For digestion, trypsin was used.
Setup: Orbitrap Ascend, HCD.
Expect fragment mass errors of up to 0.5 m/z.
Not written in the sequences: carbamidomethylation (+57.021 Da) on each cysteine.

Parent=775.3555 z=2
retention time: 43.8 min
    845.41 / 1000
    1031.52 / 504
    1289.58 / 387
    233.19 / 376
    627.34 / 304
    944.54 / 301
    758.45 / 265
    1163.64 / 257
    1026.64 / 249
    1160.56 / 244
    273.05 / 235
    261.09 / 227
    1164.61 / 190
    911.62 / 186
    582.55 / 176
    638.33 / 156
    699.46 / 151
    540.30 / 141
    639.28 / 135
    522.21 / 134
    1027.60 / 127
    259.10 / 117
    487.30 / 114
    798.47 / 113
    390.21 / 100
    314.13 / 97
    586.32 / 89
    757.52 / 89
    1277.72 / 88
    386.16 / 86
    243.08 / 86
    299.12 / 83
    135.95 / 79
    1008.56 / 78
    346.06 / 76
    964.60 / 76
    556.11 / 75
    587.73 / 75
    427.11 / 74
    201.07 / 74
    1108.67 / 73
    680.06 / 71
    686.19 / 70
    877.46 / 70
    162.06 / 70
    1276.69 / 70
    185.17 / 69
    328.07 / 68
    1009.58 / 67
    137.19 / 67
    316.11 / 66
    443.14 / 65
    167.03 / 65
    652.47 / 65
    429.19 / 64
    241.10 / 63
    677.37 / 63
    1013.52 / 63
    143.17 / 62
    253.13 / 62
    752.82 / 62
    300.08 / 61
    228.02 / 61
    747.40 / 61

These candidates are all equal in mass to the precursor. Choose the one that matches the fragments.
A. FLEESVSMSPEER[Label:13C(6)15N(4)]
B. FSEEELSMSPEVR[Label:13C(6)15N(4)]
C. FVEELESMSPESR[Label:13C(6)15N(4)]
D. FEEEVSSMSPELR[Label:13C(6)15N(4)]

The answer is A, FLEESVSMSPEER[Label:13C(6)15N(4)]. Matched b and y ion counts: 13 for A, 1 for B, 4 for C and 3 for D.

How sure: very high
What each peak is: y1+ (185.17), a2+ (233.19), b2-H2O+ (243.08), b2+ (261.09), y2+ (314.13), b3+ (390.21), y3+ (443.14), y4-H2O+ (522.21), y4+ (540.30), y5+ (627.34), a6+ (677.37), y6+ (758.45), y7+ (845.41), y8+ (944.54), y9-H2O+ (1013.52), y9+ (1031.52), y10+ (1160.56), y11+ (1289.58)